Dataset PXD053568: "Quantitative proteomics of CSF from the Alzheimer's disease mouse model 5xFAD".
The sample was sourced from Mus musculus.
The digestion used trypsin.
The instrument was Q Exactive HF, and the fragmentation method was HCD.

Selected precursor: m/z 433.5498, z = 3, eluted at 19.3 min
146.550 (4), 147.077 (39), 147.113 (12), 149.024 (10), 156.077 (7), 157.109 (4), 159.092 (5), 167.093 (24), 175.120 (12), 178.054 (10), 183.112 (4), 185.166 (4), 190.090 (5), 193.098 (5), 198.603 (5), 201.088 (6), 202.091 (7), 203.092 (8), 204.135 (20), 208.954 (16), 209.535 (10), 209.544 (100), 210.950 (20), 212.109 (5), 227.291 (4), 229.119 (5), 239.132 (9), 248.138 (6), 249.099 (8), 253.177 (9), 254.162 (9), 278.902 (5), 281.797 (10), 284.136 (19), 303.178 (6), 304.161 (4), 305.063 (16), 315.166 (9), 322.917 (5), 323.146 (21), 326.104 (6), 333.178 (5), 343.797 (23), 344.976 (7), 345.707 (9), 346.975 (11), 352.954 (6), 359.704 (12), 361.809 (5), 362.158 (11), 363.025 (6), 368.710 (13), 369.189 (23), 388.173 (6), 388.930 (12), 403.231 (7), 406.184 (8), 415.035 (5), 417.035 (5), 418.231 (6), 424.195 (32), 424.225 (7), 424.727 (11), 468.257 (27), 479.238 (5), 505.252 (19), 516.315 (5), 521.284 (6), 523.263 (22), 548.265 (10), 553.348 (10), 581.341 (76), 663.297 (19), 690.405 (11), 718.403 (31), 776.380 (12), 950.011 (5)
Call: [+57.0215]-HQTVLDNTEGK
Certainty: 0.55
Other possibilities: H[+57.0215]QTVLDNTEGK - 0.20
The fragments leave the site open.
Neutral mass: 1297.628 Da
Peaks accounted for, assuming the first:
424.195 b3
167.093 y3(2+)
523.263 b4
323.146 b2
204.135 y2
663.297 y6
505.252 b4-18
147.113 y1
776.380 y7
548.265 y5
315.166 y3-18
406.184 b3-18
333.178 y3